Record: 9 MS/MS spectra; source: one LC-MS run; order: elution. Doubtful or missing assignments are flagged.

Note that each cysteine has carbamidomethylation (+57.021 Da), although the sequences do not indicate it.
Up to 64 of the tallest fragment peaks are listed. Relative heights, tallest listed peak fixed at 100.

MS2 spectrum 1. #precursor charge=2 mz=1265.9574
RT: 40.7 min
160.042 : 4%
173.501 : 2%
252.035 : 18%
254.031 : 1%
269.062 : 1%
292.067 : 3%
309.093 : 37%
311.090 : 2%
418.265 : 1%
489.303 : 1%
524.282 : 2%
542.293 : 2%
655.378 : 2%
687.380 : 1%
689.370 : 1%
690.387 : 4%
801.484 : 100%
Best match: unknown

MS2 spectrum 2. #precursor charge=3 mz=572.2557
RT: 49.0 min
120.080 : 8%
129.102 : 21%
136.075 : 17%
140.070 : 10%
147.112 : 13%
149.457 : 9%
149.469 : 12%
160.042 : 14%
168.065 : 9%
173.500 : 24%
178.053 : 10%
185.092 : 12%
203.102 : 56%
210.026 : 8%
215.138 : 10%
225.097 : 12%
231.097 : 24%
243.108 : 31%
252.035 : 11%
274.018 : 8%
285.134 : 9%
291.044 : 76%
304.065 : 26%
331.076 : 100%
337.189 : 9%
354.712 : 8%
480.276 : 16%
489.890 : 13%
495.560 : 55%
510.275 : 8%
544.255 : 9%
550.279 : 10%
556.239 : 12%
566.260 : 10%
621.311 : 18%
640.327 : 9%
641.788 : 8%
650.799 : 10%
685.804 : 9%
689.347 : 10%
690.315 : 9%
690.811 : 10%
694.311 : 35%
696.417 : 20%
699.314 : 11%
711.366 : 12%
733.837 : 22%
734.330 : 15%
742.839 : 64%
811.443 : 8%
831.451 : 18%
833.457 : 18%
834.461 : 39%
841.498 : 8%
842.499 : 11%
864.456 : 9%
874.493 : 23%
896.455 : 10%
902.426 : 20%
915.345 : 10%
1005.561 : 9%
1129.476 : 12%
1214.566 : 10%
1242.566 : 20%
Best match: no confident match

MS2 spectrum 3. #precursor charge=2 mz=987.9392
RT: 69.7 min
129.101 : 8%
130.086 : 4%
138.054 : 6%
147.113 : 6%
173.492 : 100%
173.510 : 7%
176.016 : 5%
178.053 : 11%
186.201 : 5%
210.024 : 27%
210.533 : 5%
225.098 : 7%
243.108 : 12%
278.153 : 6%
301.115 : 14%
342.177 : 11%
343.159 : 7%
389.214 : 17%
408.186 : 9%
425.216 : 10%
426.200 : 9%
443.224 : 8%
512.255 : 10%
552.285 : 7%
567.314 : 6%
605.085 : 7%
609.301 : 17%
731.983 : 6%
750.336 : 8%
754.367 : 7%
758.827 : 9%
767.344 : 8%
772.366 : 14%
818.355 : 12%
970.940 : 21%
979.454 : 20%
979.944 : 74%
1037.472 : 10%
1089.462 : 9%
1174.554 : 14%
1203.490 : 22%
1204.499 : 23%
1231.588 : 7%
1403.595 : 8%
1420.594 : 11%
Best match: [Gln->pyro-Glu]-QNVTIM[Oxidation]DHHTASESFMK (good)
Assignments:
129.101 : 8% (y1-H2O)
130.086 : 4% (y1-NH3)
138.054 : 6% (n/a)
147.113 : 6% (y1)
173.492 : 100% (n/a)
173.510 : 7% (n/a)
176.016 : 5% (n/a)
178.053 : 11% (n/a)
186.201 : 5% (n/a)
210.024 : 27% (n/a)
210.533 : 5% (n/a)
225.098 : 7% (n/a)
243.108 : 12% (n/a)
278.153 : 6% (y2)
301.115 : 14% (n/a)
342.177 : 11% (n/a)
343.159 : 7% (n/a)
389.214 : 17% (n/a)
408.186 : 9% (b4-H2O)
425.216 : 10% (y3)
426.200 : 9% (b4)
443.224 : 8% (n/a)
512.255 : 10% (y4)
552.285 : 7% (n/a)
567.314 : 6% (n/a)
605.085 : 7% (n/a)
609.301 : 17% (n/a)
731.983 : 6% (n/a)
750.336 : 8% (n/a)
754.367 : 7% (n/a)
758.827 : 9% (n/a)
767.344 : 8% (n/a)
772.366 : 14% (n/a)
818.355 : 12% (n/a)
970.940 : 21% (n/a)
979.454 : 20% (n/a)
979.944 : 74% (n/a)
1037.472 : 10% (y9)
1089.462 : 9% (n/a)
1174.554 : 14% (y10)
1203.490 : 22% (n/a)
1204.499 : 23% (n/a)
1231.588 : 7% (n/a)
1403.595 : 8% (n/a)
1420.594 : 11% (n/a)

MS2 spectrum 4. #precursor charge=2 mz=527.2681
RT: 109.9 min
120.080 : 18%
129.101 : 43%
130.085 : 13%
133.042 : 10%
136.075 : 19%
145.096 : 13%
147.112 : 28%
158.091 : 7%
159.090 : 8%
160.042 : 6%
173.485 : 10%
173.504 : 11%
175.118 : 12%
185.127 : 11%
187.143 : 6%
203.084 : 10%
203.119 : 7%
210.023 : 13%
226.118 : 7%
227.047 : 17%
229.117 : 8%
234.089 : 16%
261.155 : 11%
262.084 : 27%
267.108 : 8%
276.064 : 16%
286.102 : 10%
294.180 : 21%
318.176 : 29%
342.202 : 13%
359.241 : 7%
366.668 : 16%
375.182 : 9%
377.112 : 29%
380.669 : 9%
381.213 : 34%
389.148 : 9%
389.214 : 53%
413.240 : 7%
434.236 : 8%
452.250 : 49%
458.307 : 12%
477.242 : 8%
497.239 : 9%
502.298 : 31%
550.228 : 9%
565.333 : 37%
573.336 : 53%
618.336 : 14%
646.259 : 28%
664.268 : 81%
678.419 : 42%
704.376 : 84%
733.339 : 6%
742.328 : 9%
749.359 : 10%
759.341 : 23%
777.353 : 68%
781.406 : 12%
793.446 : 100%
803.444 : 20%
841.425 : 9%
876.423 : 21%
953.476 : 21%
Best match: unassigned
A peptide near this m/z would explain some peaks: TCDLLASFK, 2+, precursor 527.77. Ions: y1 = 147.112, b2 = 262.084, y2 = 294.180, b3 = 377.112, y3 = 381.213, y4 = 452.250, y5 = 565.333, y6 = 678.419, y7 = 793.446, y8 = 953.476

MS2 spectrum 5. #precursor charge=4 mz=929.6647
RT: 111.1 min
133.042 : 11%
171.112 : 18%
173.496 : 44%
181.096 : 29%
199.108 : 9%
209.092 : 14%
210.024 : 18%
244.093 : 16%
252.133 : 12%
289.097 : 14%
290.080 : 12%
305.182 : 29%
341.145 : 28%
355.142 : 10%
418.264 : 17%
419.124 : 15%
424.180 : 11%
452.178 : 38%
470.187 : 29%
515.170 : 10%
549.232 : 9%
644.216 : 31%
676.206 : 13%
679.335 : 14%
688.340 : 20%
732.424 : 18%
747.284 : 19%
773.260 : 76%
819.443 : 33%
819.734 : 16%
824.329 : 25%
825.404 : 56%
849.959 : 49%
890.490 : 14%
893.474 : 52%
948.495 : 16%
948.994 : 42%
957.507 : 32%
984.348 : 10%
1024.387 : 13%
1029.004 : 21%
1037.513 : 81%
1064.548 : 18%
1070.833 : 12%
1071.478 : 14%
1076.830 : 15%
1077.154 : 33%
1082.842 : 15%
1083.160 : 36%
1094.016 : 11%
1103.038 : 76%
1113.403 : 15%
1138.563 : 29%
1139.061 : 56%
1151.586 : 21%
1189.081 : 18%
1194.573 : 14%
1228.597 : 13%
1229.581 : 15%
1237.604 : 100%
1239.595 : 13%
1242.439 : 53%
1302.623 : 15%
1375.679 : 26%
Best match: EPDQPPCCEEPTAMCQSPILHSSSSASSNILSAK (firm)
Assignments:
133.042 : 11% (Imm-C(cam))
171.112 : 18% (n/a)
173.496 : 44% (n/a)
181.096 : 29% (n/a)
199.108 : 9% (a2)
209.092 : 14% (b2-H2O)
210.024 : 18% (n/a)
244.093 : 16% (int DQ)
252.133 : 12% (n/a)
289.097 : 14% (int CQ)
290.080 : 12% (int CE)
305.182 : 29% (y3)
341.145 : 28% (int PDQ)
355.142 : 10% (int PPC)
418.264 : 17% (y4)
419.124 : 15% (int CEE)
424.180 : 11% (n/a)
452.178 : 38% (b4-H2O)
470.187 : 29% (b4)
515.170 : 10% (int PPCC)
549.232 : 9% (b5-H2O)
644.216 : 31% (int PPCCE)
676.206 : 13% (int PCCEE)
679.335 : 14% (y14-H2O^2)
688.340 : 20% (y14^2)
732.424 : 18% (y7)
747.284 : 19% (n/a)
773.260 : 76% (int PPCCEE)
819.443 : 33% (y8)
819.734 : 16% (n/a)
824.329 : 25% (b7)
825.404 : 56% (y24^3)
849.959 : 49% (y17^2)
890.490 : 14% (y9)
893.474 : 52% (y18^2)
948.495 : 16% (y19-H2O^2)
948.994 : 42% (y19-NH3^2)
957.507 : 32% (y19^2)
984.348 : 10% (b8)
1024.387 : 13% (n/a)
1029.004 : 21% (y20-NH3^2)
1037.513 : 81% (y20^2)
1064.548 : 18% (y11)
1070.833 : 12% (n/a)
1071.478 : 14% (n/a)
1076.830 : 15% (n/a)
1077.154 : 33% (n/a)
1082.842 : 15% (y30^3)
1083.160 : 36% (n/a)
1094.016 : 11% (y21-H2O^2)
1103.038 : 76% (y21^2)
1113.403 : 15% (b9)
1138.563 : 29% (y22^2)
1139.061 : 56% (y22^2 M+1)
1151.586 : 21% (y12)
1189.081 : 18% (y23^2)
1194.573 : 14% (n/a)
1228.597 : 13% (y24-H2O^2)
1229.581 : 15% (n/a)
1237.604 : 100% (y24^2)
1239.595 : 13% (n/a)
1242.439 : 53% (b10)
1302.623 : 15% (n/a)
1375.679 : 26% (y14)

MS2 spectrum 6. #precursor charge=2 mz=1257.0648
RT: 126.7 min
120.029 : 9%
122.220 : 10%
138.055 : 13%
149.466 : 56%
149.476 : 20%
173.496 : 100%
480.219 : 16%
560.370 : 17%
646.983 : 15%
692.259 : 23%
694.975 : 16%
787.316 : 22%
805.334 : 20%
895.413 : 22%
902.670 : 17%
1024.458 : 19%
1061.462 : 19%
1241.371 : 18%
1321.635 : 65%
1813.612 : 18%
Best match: MEGGSTEIGAQMPSLEGGLSTSDMK (good)
Assignments:
120.029 : 9% (n/a)
122.220 : 10% (n/a)
138.055 : 13% (n/a)
149.466 : 56% (n/a)
149.476 : 20% (n/a)
173.496 : 100% (n/a)
480.219 : 16% (y4)
560.370 : 17% (n/a)
646.983 : 15% (n/a)
692.259 : 23% (b7)
694.975 : 16% (n/a)
787.316 : 22% (b8-H2O)
805.334 : 20% (b8)
895.413 : 22% (y9)
902.670 : 17% (n/a)
1024.458 : 19% (y10)
1061.462 : 19% (b11)
1241.371 : 18% (n/a)
1321.635 : 65% (y13)
1813.612 : 18% (n/a)

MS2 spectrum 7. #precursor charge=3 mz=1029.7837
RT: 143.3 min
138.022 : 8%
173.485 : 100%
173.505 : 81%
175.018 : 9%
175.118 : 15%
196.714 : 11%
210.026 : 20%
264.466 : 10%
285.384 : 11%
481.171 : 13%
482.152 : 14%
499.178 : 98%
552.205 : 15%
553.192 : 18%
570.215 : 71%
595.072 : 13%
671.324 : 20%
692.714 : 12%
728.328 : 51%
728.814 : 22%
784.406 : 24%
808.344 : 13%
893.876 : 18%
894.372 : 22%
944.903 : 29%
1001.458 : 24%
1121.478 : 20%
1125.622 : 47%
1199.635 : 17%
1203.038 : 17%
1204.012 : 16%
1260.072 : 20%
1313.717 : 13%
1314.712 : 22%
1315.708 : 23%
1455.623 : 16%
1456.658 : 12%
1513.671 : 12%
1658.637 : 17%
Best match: [Gln->pyro-Glu]-QTGNDALFQELTGGGCPEDNTDLANSSHR (good)
Assignments:
138.022 : 8% (n/a)
173.485 : 100% (n/a)
173.505 : 81% (n/a)
175.018 : 9% (n/a)
175.118 : 15% (y1)
196.714 : 11% (n/a)
210.026 : 20% (n/a)
264.466 : 10% (n/a)
285.384 : 11% (n/a)
481.171 : 13% (b5-H2O)
482.152 : 14% (b5-NH3)
499.178 : 98% (b5)
552.205 : 15% (b6-H2O)
553.192 : 18% (b6-NH3)
570.215 : 71% (b6)
595.072 : 13% (n/a)
671.324 : 20% (y6)
692.714 : 12% (n/a)
728.328 : 51% (y13^2)
728.814 : 22% (n/a)
784.406 : 24% (y7)
808.344 : 13% (y14^2)
893.876 : 18% (y17^2)
894.372 : 22% (y17^2 M+1)
944.903 : 29% (n/a)
1001.458 : 24% (n/a)
1121.478 : 20% (n/a)
1125.622 : 47% (n/a)
1199.635 : 17% (n/a)
1203.038 : 17% (y22^2)
1204.012 : 16% (n/a)
1260.072 : 20% (n/a)
1313.717 : 13% (n/a)
1314.712 : 22% (n/a)
1315.708 : 23% (n/a)
1455.623 : 16% (n/a)
1456.658 : 12% (n/a)
1513.671 : 12% (n/a)
1658.637 : 17% (n/a)

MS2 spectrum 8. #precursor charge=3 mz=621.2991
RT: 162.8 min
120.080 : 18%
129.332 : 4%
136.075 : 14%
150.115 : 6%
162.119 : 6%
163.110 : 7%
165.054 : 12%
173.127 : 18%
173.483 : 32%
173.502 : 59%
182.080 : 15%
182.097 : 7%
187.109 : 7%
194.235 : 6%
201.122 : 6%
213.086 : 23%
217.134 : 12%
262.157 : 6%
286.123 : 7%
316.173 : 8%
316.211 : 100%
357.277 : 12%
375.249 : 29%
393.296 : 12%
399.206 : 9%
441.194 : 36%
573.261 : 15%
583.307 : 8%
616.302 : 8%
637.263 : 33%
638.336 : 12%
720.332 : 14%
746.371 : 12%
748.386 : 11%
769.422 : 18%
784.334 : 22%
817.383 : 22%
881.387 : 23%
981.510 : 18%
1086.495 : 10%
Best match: LPGMIGSLPDPFGEEM[Oxidation]R (good)
Assignments:
120.080 : 18% (Imm-F)
129.332 : 4% (n/a)
136.075 : 14% (n/a)
150.115 : 6% (n/a)
162.119 : 6% (n/a)
163.110 : 7% (n/a)
165.054 : 12% (n/a)
173.127 : 18% (n/a)
173.483 : 32% (n/a)
173.502 : 59% (n/a)
182.080 : 15% (n/a)
182.097 : 7% (n/a)
187.109 : 7% (n/a)
194.235 : 6% (n/a)
201.122 : 6% (n/a)
213.086 : 23% (n/a)
217.134 : 12% (n/a)
262.157 : 6% (n/a)
286.123 : 7% (int PGM)
316.173 : 8% (n/a)
316.211 : 100% (n/a)
357.277 : 12% (n/a)
375.249 : 29% (n/a)
393.296 : 12% (n/a)
399.206 : 9% (b4)
441.194 : 36% (y7^2)
573.261 : 15% (y5-CH4SO)
583.307 : 8% (n/a)
616.302 : 8% (n/a)
637.263 : 33% (y5)
638.336 : 12% (b7-H2O)
720.332 : 14% (y6-CH4SO)
746.371 : 12% (n/a)
748.386 : 11% (n/a)
769.422 : 18% (b8)
784.334 : 22% (y6)
817.383 : 22% (y15-H2O^2)
881.387 : 23% (y7)
981.510 : 18% (b10)
1086.495 : 10% (n/a)

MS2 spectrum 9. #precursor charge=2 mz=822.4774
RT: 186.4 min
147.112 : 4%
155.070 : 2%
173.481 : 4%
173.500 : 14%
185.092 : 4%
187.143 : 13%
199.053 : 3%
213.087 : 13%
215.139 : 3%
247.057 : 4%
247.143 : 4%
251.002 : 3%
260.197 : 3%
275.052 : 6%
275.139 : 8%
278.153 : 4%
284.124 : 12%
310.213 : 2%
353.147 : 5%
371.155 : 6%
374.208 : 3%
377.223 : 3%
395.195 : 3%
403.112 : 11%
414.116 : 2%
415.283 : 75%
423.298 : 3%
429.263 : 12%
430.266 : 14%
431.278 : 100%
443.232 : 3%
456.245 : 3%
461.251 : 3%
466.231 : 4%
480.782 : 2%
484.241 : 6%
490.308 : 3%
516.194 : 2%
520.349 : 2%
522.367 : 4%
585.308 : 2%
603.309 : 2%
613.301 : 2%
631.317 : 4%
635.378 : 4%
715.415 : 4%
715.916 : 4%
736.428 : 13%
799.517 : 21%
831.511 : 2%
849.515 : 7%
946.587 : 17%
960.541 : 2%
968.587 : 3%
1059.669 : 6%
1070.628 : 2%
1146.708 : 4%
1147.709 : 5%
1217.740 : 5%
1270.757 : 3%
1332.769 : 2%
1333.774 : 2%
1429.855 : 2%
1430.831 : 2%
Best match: TLPDASLFPVLLVMK (firm)
Assignments:
147.112 : 4% (y1)
155.070 : 2% (n/a)
173.481 : 4% (n/a)
173.500 : 14% (n/a)
185.092 : 4% (n/a)
187.143 : 13% (a2)
199.053 : 3% (n/a)
213.087 : 13% (n/a)
215.139 : 3% (b2)
247.057 : 4% (n/a)
247.143 : 4% (n/a)
251.002 : 3% (n/a)
260.197 : 3% (n/a)
275.052 : 6% (n/a)
275.139 : 8% (n/a)
278.153 : 4% (y2)
284.124 : 12% (n/a)
310.213 : 2% (n/a)
353.147 : 5% (n/a)
371.155 : 6% (n/a)
374.208 : 3% (n/a)
377.223 : 3% (y3)
395.195 : 3% (n/a)
403.112 : 11% (n/a)
414.116 : 2% (n/a)
415.283 : 75% (n/a)
423.298 : 3% (n/a)
429.263 : 12% (n/a)
430.266 : 14% (n/a)
431.278 : 100% (n/a)
443.232 : 3% (n/a)
456.245 : 3% (n/a)
461.251 : 3% (n/a)
466.231 : 4% (n/a)
480.782 : 2% (n/a)
484.241 : 6% (n/a)
490.308 : 3% (y4)
516.194 : 2% (n/a)
520.349 : 2% (n/a)
522.367 : 4% (n/a)
585.308 : 2% (n/a)
603.309 : 2% (n/a)
613.301 : 2% (n/a)
631.317 : 4% (n/a)
635.378 : 4% (n/a)
715.415 : 4% (y13^2)
715.916 : 4% (y13^2 M+1)
736.428 : 13% (n/a)
799.517 : 21% (y7)
831.511 : 2% (n/a)
849.515 : 7% (n/a)
946.587 : 17% (y8)
960.541 : 2% (n/a)
968.587 : 3% (n/a)
1059.669 : 6% (y9)
1070.628 : 2% (n/a)
1146.708 : 4% (y10)
1147.709 : 5% (y10 M+1)
1217.740 : 5% (y11)
1270.757 : 3% (n/a)
1332.769 : 2% (y12)
1333.774 : 2% (y12 M+1)
1429.855 : 2% (n/a)
1430.831 : 2% (n/a)

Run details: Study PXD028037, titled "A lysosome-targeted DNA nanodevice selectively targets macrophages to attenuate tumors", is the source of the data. Sample source (organism): Mus musculus. Digestion of the proteins employed trypsin. Acquisition: HCD on Orbitrap Fusion Lumos.